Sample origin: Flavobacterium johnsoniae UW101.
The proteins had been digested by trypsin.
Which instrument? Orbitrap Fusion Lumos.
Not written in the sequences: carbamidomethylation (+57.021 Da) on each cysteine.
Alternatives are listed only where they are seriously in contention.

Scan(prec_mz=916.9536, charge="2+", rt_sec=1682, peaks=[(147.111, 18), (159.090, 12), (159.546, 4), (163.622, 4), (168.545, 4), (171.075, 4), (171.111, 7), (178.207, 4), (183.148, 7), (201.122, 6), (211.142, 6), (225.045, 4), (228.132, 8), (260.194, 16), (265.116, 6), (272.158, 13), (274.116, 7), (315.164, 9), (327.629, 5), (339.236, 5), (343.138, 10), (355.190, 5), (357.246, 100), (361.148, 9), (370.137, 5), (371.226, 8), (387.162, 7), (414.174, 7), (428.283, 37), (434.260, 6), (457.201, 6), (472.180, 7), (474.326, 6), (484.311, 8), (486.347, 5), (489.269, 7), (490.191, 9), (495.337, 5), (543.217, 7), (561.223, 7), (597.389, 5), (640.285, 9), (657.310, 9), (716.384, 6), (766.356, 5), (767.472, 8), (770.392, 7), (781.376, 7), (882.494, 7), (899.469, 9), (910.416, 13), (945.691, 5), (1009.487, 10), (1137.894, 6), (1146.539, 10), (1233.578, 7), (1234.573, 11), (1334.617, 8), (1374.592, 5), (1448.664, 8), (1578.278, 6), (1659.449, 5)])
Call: GITINTSHVEYETANR[+28.0313]
Estimated confidence: fairly confident, 85%
Other possibilities: another sequence or form (doubtful, 15%)
Calculated mass: 1831.9064 Da
Mass error: -7.5 ppm
Intensity explained: 15%
Bonds covered: 10 of 15
From protein: Elongation factor Tu (tuf, A5FIJ9)
Location: 60-75
Marked peaks:
ion	m/z
y(4)	489.27
y(6)	781.38
y(7)	910.42
y(8)	1009.49
y(9)	1146.54
y(10)	1233.58
y(11)	1334.62
y(12)	1448.66
b(2)	171.11
b(3)	272.16